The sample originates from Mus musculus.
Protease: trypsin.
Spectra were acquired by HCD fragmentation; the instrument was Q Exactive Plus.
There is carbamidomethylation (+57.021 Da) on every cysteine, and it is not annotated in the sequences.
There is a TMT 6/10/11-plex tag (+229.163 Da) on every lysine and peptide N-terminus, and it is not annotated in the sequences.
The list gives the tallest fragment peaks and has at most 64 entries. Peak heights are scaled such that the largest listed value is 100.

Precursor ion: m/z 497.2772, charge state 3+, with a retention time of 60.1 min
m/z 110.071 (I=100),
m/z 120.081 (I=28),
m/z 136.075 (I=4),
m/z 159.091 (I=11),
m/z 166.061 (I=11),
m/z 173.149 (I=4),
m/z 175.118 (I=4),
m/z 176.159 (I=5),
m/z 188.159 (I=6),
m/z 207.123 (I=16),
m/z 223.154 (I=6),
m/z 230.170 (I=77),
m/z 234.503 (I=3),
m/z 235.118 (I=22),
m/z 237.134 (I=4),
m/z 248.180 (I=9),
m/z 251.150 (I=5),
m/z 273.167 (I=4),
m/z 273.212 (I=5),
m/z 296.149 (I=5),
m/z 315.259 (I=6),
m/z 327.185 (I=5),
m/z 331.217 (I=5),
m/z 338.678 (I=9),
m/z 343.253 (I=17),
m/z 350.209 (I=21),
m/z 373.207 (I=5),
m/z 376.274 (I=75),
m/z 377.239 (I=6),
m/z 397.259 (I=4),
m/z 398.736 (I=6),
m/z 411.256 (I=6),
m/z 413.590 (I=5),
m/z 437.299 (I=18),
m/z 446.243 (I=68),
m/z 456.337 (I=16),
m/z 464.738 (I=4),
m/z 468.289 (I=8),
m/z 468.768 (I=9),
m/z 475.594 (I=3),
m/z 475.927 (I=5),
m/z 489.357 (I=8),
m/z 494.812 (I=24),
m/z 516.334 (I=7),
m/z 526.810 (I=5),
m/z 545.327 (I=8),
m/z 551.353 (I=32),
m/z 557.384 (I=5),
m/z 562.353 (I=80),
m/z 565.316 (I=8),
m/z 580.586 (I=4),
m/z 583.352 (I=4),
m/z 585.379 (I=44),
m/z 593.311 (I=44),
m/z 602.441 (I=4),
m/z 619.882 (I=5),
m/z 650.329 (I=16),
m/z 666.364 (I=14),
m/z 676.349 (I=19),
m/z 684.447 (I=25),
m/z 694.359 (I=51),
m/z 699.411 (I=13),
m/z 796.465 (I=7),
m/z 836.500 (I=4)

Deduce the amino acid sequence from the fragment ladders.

At charge 3+, a precursor m/z of 497.2772 gives a neutral mass of 1488.810 Da.

y series, C-terminal residue first, counted from water plus a proton (19.018):
y1 376.274: +357.256 = K(+229.16)
y2 562.353: +186.079 = W
y3 699.411: +137.058 = H
y4 796.465: +97.054 = P
Beyond the last y ion, up to the whole peptide (MH+): 693.35 = a gap that this step does not resolve

We read the b series from the N-terminus, starting from a proton (1.007):
b1 331.217: +330.210 = T with the terminal +229.16
b2 446.243: +115.026 = D
b3 593.311: +147.068 = F
b4 694.359: +101.048 = T

TDFTPHWK is the matched peptide, and its calculated mass is 1488.813 Da.

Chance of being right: 99%
Peak annotations: {"110.071": "Imm-H", "562.353": "y2", "230.170": "tag ion", "376.274": "y1", "446.243": "b2", "694.359": "b4", "593.311": "b3", "120.081": "Imm-F", "235.118": "internal PH", "350.209": "y3(2+)", "676.349": "b4-H2O", "207.123": "internal PH-CO", "666.364": "a4", "699.411": "y3", "159.091": "Imm-W", "545.327": "y2-NH3", "565.316": "a3", "796.465": "y4", "398.736": "y4(2+)", "331.217": "b1", "464.738": "b6(2+)", "273.167": "y2-NH3(2+)"}